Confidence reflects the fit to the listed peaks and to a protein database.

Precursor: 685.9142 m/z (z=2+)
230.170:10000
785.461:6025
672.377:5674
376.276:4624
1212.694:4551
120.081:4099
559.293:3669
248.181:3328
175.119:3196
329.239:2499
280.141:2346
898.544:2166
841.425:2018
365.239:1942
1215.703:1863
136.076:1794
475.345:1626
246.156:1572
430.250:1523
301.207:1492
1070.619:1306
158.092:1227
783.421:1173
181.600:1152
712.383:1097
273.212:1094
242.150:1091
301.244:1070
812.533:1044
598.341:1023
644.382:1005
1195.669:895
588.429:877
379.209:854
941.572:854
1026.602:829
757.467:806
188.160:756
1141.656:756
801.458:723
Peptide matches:
1. [TMT6plex]-AEELLIQLGR (prob. 99%)
Modifications: a TMT 6/10/11-plex tag on the N-terminus | Precursor error: +0.5 ppm | Matched intensity: 49% | Backbone bonds with an ion: 8 of 9 | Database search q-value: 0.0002 | Source protein: Myosin heavy chain 14 (Myh14, A0A8I6A9A3) | Neutral mass: 1369.814 Da | Stretches of unproven order: L8-G9
Matched peaks: 158.092 [y1-NH3], 175.119 [y1], 230.170 [intact tag], 273.212 [a1], 301.207 [b1], 430.250 [b2], 559.293 [b3], 644.382 [a4], 672.377 [b4], 757.467 [a5], 785.461 [b5], 812.533 [y7], 898.544 [b6], 941.572 [y8], 1026.602 [b7], 1070.619 [y9]

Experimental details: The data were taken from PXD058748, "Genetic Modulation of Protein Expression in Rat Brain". This one is from Rattus norvegicus. Conditions of this sample: material: whole brain. Peptides were produced with trypsin as the protease. Fragmentation by HCD; spectra measured on Orbitrap Fusion.